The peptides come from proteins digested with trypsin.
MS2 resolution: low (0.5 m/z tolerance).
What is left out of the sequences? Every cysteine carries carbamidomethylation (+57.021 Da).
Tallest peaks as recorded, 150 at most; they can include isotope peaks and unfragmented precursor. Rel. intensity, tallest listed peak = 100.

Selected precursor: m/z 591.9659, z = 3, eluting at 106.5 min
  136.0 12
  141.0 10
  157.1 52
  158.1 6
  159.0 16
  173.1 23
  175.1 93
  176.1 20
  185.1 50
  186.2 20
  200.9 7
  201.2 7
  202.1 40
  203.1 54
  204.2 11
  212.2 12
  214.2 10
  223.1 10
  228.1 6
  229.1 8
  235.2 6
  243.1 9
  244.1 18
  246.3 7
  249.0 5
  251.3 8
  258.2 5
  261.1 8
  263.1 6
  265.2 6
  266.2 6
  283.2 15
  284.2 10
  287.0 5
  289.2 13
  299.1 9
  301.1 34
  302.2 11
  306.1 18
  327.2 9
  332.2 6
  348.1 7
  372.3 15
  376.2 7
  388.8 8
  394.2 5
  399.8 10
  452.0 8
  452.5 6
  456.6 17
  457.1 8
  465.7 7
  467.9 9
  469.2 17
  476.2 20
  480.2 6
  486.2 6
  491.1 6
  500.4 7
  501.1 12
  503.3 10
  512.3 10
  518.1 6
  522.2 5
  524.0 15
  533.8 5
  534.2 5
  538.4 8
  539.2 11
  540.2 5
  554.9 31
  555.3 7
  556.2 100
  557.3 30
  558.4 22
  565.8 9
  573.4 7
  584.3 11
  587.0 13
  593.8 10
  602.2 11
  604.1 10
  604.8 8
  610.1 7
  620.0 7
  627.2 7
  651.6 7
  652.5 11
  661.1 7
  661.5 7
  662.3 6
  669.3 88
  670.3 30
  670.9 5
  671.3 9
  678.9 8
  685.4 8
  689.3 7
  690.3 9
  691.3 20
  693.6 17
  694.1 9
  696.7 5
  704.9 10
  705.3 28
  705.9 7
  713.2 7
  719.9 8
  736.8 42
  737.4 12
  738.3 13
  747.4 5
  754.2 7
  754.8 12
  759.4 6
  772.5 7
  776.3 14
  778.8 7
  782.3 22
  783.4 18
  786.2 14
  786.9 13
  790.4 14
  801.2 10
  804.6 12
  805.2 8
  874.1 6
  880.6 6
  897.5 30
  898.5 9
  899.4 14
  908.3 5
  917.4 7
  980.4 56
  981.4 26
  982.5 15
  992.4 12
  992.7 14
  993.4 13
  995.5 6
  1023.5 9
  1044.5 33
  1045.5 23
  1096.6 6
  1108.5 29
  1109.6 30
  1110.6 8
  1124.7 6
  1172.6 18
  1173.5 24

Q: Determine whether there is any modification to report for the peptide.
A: Yes (oxidation on M8).

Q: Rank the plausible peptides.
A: {"TTVSNVKM(+15.99)DILSYMR": "firm, 99%"}

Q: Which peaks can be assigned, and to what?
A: y1 (175.1), y2 (306.1), y3 (469.2), y4 (556.2), y5 (669.3), y6 (782.3), y7 (897.5), y8 (1044.5), y9 (1172.6), y9++ (587.0), y11++ (693.6), y12++ (736.8), y13++ (786.9), b2 (203.1), b6 (602.2), b9 (992.4), y1-H2O (157.1), y4-NH3 (539.2), b2-H2O (185.1), b5-NH3 (486.2), b6-H2O (584.3), immonium Y (136.0), y4-NH3 M+1 (540.2), y4 M+1 (557.3), y5 M+1 (670.3), y7 M+1 (898.5), y8 M+1 (1045.5)

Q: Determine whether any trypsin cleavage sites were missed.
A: The count is 1, after K7.

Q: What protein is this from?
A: Glutathione peroxidase 3 (Gpx3, P46412), residues 202 to 216.